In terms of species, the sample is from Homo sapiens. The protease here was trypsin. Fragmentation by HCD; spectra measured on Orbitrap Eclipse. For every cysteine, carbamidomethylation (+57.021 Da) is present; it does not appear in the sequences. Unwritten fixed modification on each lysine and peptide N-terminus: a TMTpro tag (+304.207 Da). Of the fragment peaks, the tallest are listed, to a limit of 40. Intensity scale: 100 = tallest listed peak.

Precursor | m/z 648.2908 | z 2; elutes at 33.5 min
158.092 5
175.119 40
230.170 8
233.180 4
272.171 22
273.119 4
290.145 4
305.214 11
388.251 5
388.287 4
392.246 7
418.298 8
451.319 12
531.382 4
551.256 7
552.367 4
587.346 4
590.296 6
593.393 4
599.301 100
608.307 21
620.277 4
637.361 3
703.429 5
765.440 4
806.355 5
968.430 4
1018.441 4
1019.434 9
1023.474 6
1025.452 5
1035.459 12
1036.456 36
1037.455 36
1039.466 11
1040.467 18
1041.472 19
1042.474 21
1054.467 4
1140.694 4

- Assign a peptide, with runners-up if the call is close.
  SWS[Phospho]FNDR - high

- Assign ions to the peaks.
  158.092 -> y1-NH3, 175.119 -> y1, 273.119 -> y2-NH3, 290.145 -> y2, 305.214 -> whole tag, 392.246 -> b1, 551.256 -> y4, 599.301 -> precursor-H3PO4++, 620.277 -> y5-H3PO4, 806.355 -> y6-H3PO4, 1023.474 -> b6-H3PO4